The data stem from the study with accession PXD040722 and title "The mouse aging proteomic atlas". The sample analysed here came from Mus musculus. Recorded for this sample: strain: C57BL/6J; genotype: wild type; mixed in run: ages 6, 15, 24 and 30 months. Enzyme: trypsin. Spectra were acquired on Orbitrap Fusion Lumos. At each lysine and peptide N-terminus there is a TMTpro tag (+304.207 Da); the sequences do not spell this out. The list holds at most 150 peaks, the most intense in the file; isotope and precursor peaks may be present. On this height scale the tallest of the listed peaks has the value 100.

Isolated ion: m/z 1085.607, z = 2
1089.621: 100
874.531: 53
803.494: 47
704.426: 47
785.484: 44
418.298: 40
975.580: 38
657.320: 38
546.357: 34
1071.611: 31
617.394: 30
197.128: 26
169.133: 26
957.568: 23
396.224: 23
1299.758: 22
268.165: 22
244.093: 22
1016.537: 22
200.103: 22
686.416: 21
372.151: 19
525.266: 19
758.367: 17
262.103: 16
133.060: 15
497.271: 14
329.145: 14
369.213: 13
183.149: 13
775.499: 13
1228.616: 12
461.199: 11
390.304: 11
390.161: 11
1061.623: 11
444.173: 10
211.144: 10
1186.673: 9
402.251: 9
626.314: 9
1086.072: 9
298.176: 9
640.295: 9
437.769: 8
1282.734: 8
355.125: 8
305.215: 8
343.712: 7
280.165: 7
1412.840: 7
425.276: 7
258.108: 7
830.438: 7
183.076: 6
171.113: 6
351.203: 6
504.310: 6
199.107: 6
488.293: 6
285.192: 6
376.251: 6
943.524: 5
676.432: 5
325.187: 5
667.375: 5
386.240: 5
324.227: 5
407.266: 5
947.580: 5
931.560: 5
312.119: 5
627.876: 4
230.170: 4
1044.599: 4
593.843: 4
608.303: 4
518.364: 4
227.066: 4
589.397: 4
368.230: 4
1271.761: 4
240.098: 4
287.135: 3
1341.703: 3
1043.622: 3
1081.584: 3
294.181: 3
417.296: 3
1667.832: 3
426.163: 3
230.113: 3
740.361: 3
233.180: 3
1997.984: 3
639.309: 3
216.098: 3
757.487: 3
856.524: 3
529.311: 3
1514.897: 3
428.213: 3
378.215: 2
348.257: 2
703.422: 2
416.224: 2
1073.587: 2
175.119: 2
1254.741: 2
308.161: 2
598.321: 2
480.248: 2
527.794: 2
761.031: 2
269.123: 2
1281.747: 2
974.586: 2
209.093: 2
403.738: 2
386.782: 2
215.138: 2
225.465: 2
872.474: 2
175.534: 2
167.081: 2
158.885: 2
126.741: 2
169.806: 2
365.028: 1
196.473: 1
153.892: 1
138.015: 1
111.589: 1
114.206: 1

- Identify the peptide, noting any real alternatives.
    IQASVATNPIITPVAQEN - very high

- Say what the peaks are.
  1089.621 b8+, 874.531 b6+, 803.494 b5+, 704.426 b4+, 785.484 b5-H2O+, 418.298 b1+, 975.580 b7+, 657.320 y6+, 546.357 b2+, 1071.611 b8-H2O+, 617.394 b3+, 197.128 PV internal, 169.133 PV-CO internal, 957.568 b7-H2O+, 396.224 PVAQ internal, 1299.758 b10+, 268.165 PVA internal, 244.093 y2-H2O+, 200.103 QA internal, 686.416 b4-H2O+, 372.151 y3-H2O+, 525.266 PVAQE internal, 758.367 y7+, 262.103 y2+, 329.145 AQE internal, 369.213 TPVA internal, 183.149 PI-CO internal, 775.499 a5+, 461.199 y4+, 390.304 a1+, 390.161 y3+, 1061.623 a8+, 444.173 y4-NH3+, 211.144 PI internal, 1186.673 b9+, 298.176 TPV internal, 640.295 y6-NH3+, 1282.734 b10-NH3+, 305.215 intact tag, 280.165 TPV-H2O internal, 1412.840 b11+, 425.276 PIIT internal, 258.108 QE internal, 171.113 VA internal, 199.107 TP internal, 676.432 a4+, 325.187 NPI internal, 324.227 PII internal, 947.580 a7+, 518.364 a2+, 589.397 a3+, 1271.761 a10+, 240.098 QE-H2O internal, 287.135 QAS internal, 1081.584 y10+, 230.113 QE-CO internal, 740.361 y7-H2O+, 639.309 y6-H2O+, 216.098 TN internal, 856.524 b6-H2O+, 428.213 VAQE internal, 269.123 QAS-H2O internal, 1281.747 b10-H2O+, 215.138 IT internal